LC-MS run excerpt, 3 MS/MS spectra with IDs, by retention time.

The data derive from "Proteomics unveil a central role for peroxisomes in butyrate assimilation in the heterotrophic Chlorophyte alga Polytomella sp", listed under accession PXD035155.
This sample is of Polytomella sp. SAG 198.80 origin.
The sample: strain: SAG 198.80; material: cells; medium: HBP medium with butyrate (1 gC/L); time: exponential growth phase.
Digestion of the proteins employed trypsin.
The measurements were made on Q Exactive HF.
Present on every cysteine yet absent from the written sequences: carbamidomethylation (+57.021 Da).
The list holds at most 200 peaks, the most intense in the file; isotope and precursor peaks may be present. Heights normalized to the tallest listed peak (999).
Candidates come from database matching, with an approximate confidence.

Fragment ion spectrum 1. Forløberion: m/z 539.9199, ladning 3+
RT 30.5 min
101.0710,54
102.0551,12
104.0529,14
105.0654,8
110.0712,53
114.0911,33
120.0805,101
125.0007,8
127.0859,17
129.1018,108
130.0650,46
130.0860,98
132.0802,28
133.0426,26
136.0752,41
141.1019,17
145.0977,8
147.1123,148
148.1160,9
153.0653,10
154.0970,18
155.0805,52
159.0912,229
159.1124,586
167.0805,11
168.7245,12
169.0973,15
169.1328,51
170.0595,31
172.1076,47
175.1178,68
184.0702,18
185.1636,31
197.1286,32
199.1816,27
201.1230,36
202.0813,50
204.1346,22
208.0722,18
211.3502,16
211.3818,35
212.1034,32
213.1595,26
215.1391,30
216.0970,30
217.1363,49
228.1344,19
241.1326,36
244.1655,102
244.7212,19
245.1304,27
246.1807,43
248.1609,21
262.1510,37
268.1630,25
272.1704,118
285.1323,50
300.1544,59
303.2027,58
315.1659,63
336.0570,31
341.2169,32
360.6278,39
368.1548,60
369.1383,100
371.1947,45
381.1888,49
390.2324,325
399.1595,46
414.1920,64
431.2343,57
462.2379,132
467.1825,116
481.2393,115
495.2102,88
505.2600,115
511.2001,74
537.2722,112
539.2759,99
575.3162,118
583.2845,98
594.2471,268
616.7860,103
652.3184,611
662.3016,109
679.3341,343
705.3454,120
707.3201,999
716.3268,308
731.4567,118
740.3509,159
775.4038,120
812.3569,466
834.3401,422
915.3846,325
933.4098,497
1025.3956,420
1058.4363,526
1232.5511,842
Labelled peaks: immonium Q at 101.0710, immonium F at 120.0805, y_1-H2O+ at 129.1018, y_1-NH3+ at 130.0860, immonium C(cam) at 133.0426, y_1+ at 147.1123, y_1+ M+1 at 148.1160, a_2+ at 159.1124, b_2-H2O+ at 169.0973, internal-LV-CO at 185.1636, internal-LV at 213.1595, internal-VQ at 228.1344, y_2+ at 246.1807, y_3+ at 303.2027, b_3+ at 315.1659, y_4+ at 390.2324, y_5+ at 505.2600, b_6+ at 594.2471, y_11++ at 616.7860, y_6+ at 652.3184, a_7+ at 679.3341, b_7+ at 707.3201, y_13++ at 716.3268, y_7+ at 812.3569, y_11+ at 1232.5511
Call: SVQAGELVCFDSGVK with a sodium ion in place of a proton (+21.982 Da) (unlocalised) - highly likely, 90%
Observed mass: 1616.738 Da

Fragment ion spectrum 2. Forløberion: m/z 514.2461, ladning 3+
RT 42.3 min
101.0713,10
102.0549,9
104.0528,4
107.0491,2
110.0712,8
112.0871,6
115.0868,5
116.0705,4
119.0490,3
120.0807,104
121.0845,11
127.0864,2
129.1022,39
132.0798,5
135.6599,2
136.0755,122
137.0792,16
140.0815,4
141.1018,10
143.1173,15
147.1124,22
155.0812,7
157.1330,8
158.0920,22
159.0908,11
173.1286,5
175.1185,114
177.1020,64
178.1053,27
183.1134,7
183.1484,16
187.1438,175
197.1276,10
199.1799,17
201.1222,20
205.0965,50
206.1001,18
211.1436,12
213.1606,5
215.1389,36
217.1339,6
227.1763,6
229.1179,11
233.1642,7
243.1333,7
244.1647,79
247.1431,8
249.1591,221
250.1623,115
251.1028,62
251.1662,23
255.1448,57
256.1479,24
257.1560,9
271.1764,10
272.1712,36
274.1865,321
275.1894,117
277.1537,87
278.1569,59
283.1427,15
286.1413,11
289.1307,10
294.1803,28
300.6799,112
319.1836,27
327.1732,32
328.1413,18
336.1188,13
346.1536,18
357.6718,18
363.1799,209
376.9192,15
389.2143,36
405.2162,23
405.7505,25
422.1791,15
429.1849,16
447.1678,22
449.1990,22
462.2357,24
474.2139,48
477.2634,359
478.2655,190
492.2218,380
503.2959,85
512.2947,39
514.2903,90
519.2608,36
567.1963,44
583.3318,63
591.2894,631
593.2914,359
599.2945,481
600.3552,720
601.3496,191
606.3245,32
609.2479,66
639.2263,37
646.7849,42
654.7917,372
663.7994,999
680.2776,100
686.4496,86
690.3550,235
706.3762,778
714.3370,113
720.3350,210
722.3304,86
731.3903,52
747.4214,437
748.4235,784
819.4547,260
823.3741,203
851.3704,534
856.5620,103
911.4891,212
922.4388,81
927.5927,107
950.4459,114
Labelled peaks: immonium E at 102.0549, immonium M at 104.0528, immonium R-NH3 at 112.0871, y_1-NH3+ at 158.0920, y_1+ at 175.1185, a_2+ at 187.1438, b_2-H2O+ at 197.1276, b_2+ at 215.1389, internal-VEG at 286.1413, y_2-NH3+ at 289.1307, y_3-NH3+ at 346.1536, y_3+ at 363.1799, y_4-H2O+ at 474.2139, y_4+ at 492.2218, y_5+ at 591.2894, b_5+ at 609.2479, y_11-H2O++ at 654.7917, y_11++ at 663.7994, y_6+ at 690.3550, y_12++ at 720.3350, b_6+ at 722.3304, a_7+ at 823.3741, b_7+ at 851.3704, b_8+ at 950.4459
Call: TLENELEVVEGMR and a sodium ion in place of a proton (+21.982 Da), position not fixed by the fragments - highly likely, 90%
Observed mass: 1539.716 Da

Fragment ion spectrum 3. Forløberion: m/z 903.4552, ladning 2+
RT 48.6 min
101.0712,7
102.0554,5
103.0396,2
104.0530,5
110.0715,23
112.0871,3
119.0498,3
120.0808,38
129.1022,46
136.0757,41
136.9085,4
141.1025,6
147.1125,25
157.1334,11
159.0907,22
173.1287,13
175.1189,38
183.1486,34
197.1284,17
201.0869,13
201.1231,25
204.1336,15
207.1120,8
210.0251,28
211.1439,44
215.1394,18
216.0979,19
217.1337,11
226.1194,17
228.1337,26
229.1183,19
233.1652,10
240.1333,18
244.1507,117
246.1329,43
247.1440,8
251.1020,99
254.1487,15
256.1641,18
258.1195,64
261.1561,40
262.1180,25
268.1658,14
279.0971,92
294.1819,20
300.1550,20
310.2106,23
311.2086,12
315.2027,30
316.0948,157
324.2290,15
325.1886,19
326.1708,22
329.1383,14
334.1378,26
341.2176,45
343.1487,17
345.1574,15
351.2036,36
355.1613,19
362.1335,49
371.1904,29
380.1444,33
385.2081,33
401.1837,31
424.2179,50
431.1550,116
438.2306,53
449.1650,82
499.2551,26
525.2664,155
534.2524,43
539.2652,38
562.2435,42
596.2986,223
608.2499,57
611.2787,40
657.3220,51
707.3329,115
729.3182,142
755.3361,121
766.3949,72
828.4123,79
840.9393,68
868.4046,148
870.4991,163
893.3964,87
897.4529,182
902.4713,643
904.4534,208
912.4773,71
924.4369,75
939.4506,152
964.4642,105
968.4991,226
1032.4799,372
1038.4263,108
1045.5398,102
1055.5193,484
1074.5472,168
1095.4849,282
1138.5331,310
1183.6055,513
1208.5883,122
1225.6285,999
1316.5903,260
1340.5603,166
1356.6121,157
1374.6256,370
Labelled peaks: immonium F at 120.0808, y_1-H2O+ at 129.1022, immonium Y at 136.0757, y_1+ at 147.1125, y_2+ at 204.1336, a_2+ at 251.1020, b_2+ at 279.0971, y_3+ at 351.2036, b_3-H2O+ at 362.1335, b_3+ at 380.1444, y_4+ at 438.2306, b_4-H2O+ at 449.1650, y_5+ at 525.2664, b_5-H2O+ at 562.2435, y_6+ at 596.2986, y_9+ at 897.4529, y_10+ at 968.4991, y_11+ at 1055.5193, y_13-NH3+ at 1208.5883, y_13+ at 1225.6285
Call: DYTSIGLSASTIASSFGK isolated at M+1 - almost certain, 99%
Calculated mass: 1803.8891 Da
Share of listed intensity explained: 31%
Bond coverage: 12 of 17
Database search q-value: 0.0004
Observed mass: 1804.896 Da (M+1 peak)
Order not fixed by the main ion series: D1-Y2, S4-I5, G6-L7, S10-I12